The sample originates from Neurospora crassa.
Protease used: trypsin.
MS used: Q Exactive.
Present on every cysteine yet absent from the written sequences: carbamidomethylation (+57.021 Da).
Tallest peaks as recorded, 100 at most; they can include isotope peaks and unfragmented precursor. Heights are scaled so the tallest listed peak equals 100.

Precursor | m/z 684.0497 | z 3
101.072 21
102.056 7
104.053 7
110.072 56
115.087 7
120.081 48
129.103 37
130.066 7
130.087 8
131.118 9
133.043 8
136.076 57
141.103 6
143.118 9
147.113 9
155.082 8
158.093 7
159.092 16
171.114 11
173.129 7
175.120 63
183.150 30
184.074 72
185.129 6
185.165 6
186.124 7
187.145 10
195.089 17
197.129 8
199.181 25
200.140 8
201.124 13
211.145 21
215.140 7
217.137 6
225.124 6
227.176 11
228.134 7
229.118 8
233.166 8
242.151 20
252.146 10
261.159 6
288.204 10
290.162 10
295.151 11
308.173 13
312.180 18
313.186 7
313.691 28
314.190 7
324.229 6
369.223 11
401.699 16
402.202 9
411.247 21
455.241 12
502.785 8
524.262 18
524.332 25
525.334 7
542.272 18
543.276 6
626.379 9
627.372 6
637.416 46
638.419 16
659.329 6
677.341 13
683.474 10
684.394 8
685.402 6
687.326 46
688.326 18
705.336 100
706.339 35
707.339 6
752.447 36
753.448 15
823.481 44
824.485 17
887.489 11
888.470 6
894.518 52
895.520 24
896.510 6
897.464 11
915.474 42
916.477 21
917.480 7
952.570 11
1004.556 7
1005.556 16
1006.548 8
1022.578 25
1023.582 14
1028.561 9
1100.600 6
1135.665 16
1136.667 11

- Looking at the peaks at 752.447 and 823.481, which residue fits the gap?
  Gap: 71.034 | Match: alanine (A) | Residue mass: 71.037

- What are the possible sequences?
  HGLFSYPILQAADILVHR
Certainty: 99%

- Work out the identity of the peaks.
  175.120	y1
312.180	y2
411.247	y3
524.332	y4
637.416	y5
752.447	y6
823.481	y7
894.518	y8
1022.578	y9
1135.665	y10
195.089	b2
308.173	b3
455.241	b4
542.272	b5
705.336	b6
401.699	b7^2
915.474	b8
1028.561	b9
158.093	y1-NH3
295.151	y2-NH3
1005.556	y9-NH3
502.785	y9-H2O^2
290.162	b3-H2O
524.262	b5-H2O
687.326	b6-H2O
897.464	b8-H2O
677.341	a6
143.118	int. GL-CO
171.114	int. GL
183.150	int. PI-CO
199.181	int. IL-CO
201.124	int. DI-CO
211.145	int. PI
227.176	int. IL
229.118	int. DI
233.166	int. LF-CO
242.151	int. LQ
261.159	int. LF
313.186	int. LQA
324.229	int. PIL
101.072	imm Q
110.072	imm H
120.081	imm F
136.076	imm Y
402.202	b7^2 isotope
525.334	y4 isotope
543.276	b5 isotope
638.419	y5 isotope
688.326	b6-H2O isotope
706.339	b6 isotope
707.339	b6 2nd isotope
753.448	y6 isotope
824.485	y7 isotope
895.520	y8 isotope
916.477	b8 isotope
917.480	b8 2nd isotope
1023.582	y9 isotope
1136.667	y10 isotope

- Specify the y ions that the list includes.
  y1, y2, y3, y4, y5, y6, y7, y8, y9 and y10.

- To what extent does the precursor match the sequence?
  Error +5.5 ppm vs. calculated m/z 684.0459.

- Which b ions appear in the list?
  b2, b3, b4, b5, b6, b7, b8 and b9.

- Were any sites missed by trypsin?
  Missed sites: 0.